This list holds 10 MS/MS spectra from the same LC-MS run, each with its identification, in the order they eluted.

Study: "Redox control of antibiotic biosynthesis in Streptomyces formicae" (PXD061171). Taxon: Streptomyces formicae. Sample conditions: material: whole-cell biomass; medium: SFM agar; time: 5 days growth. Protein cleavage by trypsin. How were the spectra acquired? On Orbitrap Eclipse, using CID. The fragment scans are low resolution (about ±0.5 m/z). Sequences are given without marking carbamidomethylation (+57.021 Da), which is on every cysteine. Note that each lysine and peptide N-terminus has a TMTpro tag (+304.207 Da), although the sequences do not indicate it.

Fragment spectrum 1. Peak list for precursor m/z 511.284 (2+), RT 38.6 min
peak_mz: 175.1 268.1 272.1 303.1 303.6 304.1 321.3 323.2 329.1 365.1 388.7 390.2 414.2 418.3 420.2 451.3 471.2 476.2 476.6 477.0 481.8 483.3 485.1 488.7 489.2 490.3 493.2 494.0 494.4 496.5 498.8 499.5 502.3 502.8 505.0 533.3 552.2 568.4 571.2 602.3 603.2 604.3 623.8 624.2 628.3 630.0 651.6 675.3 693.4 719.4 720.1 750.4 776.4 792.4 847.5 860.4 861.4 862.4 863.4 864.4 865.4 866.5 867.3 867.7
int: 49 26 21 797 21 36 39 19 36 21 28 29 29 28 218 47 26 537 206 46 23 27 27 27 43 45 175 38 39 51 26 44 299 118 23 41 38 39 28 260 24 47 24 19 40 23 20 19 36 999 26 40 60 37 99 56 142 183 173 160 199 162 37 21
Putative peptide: DLADGAR (99%)
Modifications: only the fixed ones
Molecular formula: C36[13C]7H73N11[15N]2O15
Monoisotopic mass: 1020.5525 Da
Explained intensity: 47%
Residues the ladder does not order: none
Identified fragments: 175.1 -> y1, 303.1 -> y3, 418.3 -> y4, 489.2 -> y5, 602.3 -> y6, 420.2 -> b1, 533.3 -> b2, 604.3 -> b3, 719.4 -> b4, 776.4 -> b5, 847.5 -> b6, 471.2 -> y5-H2O, 502.3 -> precursor-H2O^2, 603.2 -> y6 13C

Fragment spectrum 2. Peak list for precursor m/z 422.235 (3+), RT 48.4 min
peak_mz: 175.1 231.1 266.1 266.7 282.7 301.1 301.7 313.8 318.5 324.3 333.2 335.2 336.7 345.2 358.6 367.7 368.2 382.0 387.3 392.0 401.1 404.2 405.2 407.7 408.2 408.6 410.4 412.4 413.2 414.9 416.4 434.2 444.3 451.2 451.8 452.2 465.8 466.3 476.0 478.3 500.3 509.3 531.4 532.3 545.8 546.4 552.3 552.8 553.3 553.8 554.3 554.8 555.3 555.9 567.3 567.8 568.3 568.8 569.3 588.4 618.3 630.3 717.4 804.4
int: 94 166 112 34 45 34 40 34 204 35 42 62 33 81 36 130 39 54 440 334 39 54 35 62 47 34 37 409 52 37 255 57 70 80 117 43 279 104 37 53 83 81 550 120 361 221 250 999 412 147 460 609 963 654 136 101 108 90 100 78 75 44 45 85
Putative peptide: RWSPVCR (99%)
Modifications: only the fixed ones
Molecular formula: C49[13C]7H90N16[15N]2O13S
Monoisotopic mass: 1263.6831 Da
Explained intensity: 20%
Residues the ladder does not order: none
Identified fragments: 175.1 -> y1, 335.2 -> y2, 434.2 -> y3, 531.4 -> y4, 266.1 -> y4^2, 618.3 -> y5, 804.4 -> y6, 231.1 -> b1^2, 367.7 -> b3^2, 465.8 -> b5^2, 545.8 -> b6^2, 630.3 -> b2-NH3, 717.4 -> b3-NH3, 532.3 -> y4 13C

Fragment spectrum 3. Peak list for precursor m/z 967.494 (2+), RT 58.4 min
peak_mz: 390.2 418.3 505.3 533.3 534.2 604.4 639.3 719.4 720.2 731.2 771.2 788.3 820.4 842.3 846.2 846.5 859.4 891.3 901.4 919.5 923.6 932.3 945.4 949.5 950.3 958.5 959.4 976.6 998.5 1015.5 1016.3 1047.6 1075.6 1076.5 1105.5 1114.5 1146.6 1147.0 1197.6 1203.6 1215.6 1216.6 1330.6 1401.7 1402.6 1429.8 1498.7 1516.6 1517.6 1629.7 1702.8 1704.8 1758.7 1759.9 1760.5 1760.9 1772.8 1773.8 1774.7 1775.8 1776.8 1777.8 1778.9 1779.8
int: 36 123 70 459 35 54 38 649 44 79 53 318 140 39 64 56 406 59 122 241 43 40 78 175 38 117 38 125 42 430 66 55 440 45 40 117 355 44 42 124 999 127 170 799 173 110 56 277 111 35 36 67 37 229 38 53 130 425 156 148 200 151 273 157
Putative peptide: LDADTVGVAGPEQSDR (99%)
Modifications: only the fixed ones
Molecular formula: C74[13C]7H133N21[15N]2O31
Monoisotopic mass: 1932.9713 Da
Explained intensity: 74%
Residues the ladder does not order: P11-E12, Q13-D15
Identified fragments: 731.2 -> y6, 788.3 -> y7, 859.4 -> y8, 1015.5 -> y10, 1114.5 -> y11, 1215.6 -> y12, 1330.6 -> y13, 1401.7 -> y14, 1516.6 -> y15, 418.3 -> b1, 533.3 -> b2, 604.4 -> b3, 719.4 -> b4, 820.4 -> b5, 919.5 -> b6, 976.6 -> b7, 1075.6 -> b8, 1146.6 -> b9, 1203.6 -> b10, 1429.8 -> b12, 1759.9 -> b15, 842.3 -> y8-NH3, 998.5 -> y10-NH3, 1197.6 -> y12-H2O, 1498.7 -> y15-H2O, 901.4 -> b6-H2O, 390.2 -> a1, 1047.6 -> a8, 958.5 -> y9 or b7-H2O, 534.2 -> b2 13C, 720.2 -> b4 13C, 1016.3 -> y10 13C, 1076.5 -> b8 13C, 1216.6 -> y12 13C, 1402.6 -> y14 13C, 1517.6 -> y15 13C

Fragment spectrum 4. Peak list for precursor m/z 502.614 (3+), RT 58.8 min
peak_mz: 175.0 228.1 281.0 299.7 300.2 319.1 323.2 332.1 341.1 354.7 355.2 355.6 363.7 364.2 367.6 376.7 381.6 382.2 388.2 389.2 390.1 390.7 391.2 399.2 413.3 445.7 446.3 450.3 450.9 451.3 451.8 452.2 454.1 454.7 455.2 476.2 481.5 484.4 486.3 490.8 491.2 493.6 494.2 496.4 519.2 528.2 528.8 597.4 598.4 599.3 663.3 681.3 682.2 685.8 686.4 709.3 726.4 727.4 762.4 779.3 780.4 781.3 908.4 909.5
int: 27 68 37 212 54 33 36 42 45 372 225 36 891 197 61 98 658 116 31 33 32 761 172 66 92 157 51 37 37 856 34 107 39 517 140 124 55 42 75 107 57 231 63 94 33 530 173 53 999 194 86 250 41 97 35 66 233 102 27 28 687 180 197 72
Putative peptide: CDTVQFK (99%)
Modifications: only the fixed ones
Molecular formula: C54[13C]14H110N12[15N]4O19S
Monoisotopic mass: 1504.8205 Da
Explained intensity: 69%
Residues the ladder does not order: C1-T3
Identified fragments: 451.3 -> y1, 598.4 -> y2, 299.7 -> y2^2, 726.4 -> y3, 363.7 -> y3^2, 413.3 -> y4^2, 681.3 -> b3, 780.4 -> b4, 390.7 -> b4^2, 908.4 -> b5, 454.7 -> b5^2, 528.2 -> b6^2, 663.3 -> b3-H2O, 762.4 -> b4-H2O, 381.6 -> b4-H2O^2, 445.7 -> b5-H2O^2, 519.2 -> b6-H2O^2, 599.3 -> y2 13C, 682.2 -> b3 13C, 727.4 -> y3 13C, 781.3 -> b4 13C, 909.5 -> b5 13C

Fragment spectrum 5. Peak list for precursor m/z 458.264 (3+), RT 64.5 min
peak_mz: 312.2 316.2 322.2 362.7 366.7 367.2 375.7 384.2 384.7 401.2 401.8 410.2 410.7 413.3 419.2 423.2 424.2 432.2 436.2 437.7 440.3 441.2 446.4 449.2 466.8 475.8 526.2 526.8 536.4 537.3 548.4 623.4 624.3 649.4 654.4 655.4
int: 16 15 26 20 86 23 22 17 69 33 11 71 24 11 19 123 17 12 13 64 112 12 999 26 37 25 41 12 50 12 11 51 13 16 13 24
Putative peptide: VGSTTSLTFR (90%)
Modifications: only the fixed ones
Molecular formula: C54[13C]7H102N14[15N]2O19
Monoisotopic mass: 1371.7683 Da
Explained intensity: 24%
Residues the ladder does not order: V1-T5, F9-R10
Identified fragments: 322.2 -> y2, 423.2 -> y3, 536.4 -> y4, 623.4 -> y5, 475.8 -> b7^2, 366.7 -> b5-H2O^2, 410.2 -> b6-H2O^2, 466.8 -> b7-H2O^2, 424.2 -> y3 13C, 537.3 -> y4 13C, 624.3 -> y5 13C

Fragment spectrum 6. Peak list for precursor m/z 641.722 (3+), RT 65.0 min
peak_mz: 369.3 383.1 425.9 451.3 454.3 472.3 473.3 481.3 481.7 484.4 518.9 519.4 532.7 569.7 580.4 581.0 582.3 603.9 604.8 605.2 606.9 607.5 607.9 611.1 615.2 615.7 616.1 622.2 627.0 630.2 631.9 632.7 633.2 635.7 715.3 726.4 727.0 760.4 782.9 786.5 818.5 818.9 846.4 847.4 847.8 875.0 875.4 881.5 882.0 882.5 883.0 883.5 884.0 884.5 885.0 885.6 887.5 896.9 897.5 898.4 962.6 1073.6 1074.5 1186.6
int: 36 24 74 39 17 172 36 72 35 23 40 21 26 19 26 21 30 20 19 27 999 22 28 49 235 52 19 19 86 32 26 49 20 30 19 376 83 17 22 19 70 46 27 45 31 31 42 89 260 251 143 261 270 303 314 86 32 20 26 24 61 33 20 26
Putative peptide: KLGETAQDLALR (90%)
Modifications: only the fixed ones
Molecular formula: C72[13C]14H149N19[15N]4O25
Monoisotopic mass: 1922.1446 Da
Explained intensity: 15%
Residues the ladder does not order: G3-E4, Q7-D8, L11-R12
Identified fragments: 472.3 -> y4, 715.3 -> y6, 786.5 -> y7, 887.5 -> y8, 1073.6 -> y10, 1186.6 -> y11, 726.4 -> b8^2, 782.9 -> b9^2, 818.5 -> b10^2, 473.3 -> y4 13C, 1074.5 -> y10 13C

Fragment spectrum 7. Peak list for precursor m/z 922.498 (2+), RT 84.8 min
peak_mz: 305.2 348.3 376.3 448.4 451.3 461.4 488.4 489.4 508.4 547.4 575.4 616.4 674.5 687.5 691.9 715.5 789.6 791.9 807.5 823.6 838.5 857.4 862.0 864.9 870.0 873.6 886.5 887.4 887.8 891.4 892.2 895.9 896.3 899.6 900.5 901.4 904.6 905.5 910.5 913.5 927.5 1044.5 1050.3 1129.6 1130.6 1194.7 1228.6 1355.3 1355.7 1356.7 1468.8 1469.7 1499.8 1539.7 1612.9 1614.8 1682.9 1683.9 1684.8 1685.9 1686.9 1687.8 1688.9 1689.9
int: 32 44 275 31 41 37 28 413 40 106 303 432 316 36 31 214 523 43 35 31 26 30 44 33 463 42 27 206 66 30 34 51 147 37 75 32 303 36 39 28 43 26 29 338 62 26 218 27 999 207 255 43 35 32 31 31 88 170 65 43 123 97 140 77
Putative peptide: ALPEPDWDTAVLGR (99%)
Modifications: only the fixed ones
Molecular formula: C77[13C]7H131N19[15N]2O25
Monoisotopic mass: 1842.9801 Da
Explained intensity: 48%
Residues the ladder does not order: P3-E4, P5-D6, W7-D8, T9-V11, G13-R14
Identified fragments: 616.4 -> y6, 1129.6 -> y10, 1355.7 -> y12, 1468.8 -> y13, 376.3 -> b1, 489.4 -> b2, 715.5 -> b4, 927.5 -> b6, 1228.6 -> b8, 1499.8 -> b11, 1612.9 -> b12, 900.5 -> y8-NH3, 910.5 -> b6-NH3, 348.3 -> a1, 461.4 -> a2, 687.5 -> a4, 913.5 -> precursor-H2O^2, 901.4 -> y8-NH3 13C, 1130.6 -> y10 13C, 1356.7 -> y12 13C, 1469.7 -> y13 13C

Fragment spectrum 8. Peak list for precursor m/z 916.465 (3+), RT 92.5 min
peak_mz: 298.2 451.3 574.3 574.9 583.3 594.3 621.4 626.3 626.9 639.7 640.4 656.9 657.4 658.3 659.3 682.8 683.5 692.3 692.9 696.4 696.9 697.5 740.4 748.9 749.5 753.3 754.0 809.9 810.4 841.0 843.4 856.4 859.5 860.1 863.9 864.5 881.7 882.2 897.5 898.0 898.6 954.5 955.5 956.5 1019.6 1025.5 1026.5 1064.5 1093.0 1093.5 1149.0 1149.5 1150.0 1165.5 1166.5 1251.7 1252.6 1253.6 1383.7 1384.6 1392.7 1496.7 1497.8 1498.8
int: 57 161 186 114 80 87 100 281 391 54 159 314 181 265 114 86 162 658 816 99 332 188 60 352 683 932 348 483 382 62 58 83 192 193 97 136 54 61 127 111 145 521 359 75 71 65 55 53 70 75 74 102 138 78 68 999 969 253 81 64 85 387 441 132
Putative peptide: WGQTDSSVFALPEAPAQPWAER (90%)
Modifications: only the fixed ones
Molecular formula: C119[13C]7H184N30[15N]2O37
Monoisotopic mass: 2746.3676 Da
Explained intensity: 41%
Residues the ladder does not order: W1-V8, P12-E13, P15-Q17, P18-R22
Identified fragments: 658.3 -> y5, 954.5 -> y8, 1025.5 -> y9, 1251.7 -> y11, 626.3 -> y11^2, 682.8 -> y12^2, 1165.5 -> b8, 583.3 -> b8^2, 656.9 -> b9^2, 1383.7 -> b10, 1496.7 -> b11, 748.9 -> b11^2, 897.5 -> b14^2, 640.4 -> y5-H2O, 864.5 -> a5, 659.3 -> y5 13C, 955.5 -> y8 13C, 1166.5 -> b8 13C, 1252.6 -> y11 13C, 1384.6 -> b10 13C, 1497.8 -> b11 13C

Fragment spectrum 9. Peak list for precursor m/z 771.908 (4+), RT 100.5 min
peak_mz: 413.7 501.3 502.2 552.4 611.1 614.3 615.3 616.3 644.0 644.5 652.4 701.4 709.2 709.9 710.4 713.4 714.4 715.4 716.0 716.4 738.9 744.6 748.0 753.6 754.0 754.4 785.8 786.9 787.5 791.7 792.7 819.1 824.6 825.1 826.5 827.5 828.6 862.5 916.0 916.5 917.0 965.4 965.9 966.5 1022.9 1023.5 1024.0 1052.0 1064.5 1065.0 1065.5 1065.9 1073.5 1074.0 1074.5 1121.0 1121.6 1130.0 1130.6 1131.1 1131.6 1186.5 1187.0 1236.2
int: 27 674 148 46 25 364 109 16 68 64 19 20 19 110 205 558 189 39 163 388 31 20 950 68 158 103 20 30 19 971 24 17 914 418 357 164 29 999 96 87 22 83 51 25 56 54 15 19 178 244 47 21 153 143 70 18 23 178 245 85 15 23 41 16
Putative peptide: ANQAEDGIAELREEVDTLIVIPNDR (90%)
Modifications: only the fixed ones
Molecular formula: C125[13C]7H219N35[15N]2O47
Monoisotopic mass: 3083.6060 Da
Explained intensity: 33%
Residues the ladder does not order: A1-R12, P22-R25
Identified fragments: 501.3 -> y4, 614.3 -> y5, 713.4 -> y6, 826.5 -> y7, 413.7 -> y7^2, 786.9 -> b12^2, 916.0 -> b14^2, 965.4 -> b15^2, 1022.9 -> b16^2, 1073.5 -> b17^2, 1130.6 -> b18^2, 1186.5 -> b19^2, 1064.5 -> b17-H2O^2, 502.2 -> y4 13C, 615.3 -> y5 13C, 714.4 -> y6 13C, 827.5 -> y7 13C

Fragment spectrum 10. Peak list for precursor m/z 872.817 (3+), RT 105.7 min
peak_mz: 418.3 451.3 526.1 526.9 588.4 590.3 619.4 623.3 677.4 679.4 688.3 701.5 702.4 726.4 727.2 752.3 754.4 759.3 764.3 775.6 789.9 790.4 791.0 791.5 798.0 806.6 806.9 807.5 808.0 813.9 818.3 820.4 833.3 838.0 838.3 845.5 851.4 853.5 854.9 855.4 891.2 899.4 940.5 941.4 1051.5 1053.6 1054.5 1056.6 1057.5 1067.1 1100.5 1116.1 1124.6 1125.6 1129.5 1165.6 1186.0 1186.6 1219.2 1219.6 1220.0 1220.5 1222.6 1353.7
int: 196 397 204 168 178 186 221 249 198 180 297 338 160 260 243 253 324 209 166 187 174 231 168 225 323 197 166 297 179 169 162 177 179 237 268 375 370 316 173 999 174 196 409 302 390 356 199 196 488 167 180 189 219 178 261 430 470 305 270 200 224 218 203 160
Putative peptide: IVAIGEYDVDLALADHMVVLR (99%)
Modifications: only the fixed ones
Molecular formula: C112[13C]7H195N27[15N]2O34S
Monoisotopic mass: 2615.4317 Da
Explained intensity: 29%
Residues the ladder does not order: V2-A3, G5-D8, V9-D10, A14-D15, H16-V18, V19-R21
Identified fragments: 754.4 -> y6, 940.5 -> y8, 1053.6 -> y9, 1124.6 -> y10, 619.4 -> y11^2, 726.4 -> y13^2, 1100.5 -> y20^2, 418.3 -> b1, 588.4 -> b3, 701.5 -> b4, 1116.1 -> b18^2, 851.4 -> y7-H2O, 1219.6 -> y11-H2O, 1165.6 -> b8 or b19^2, 702.4 -> b4 13C, 941.4 -> y8 13C, 1054.5 -> y9 13C, 1125.6 -> y10 13C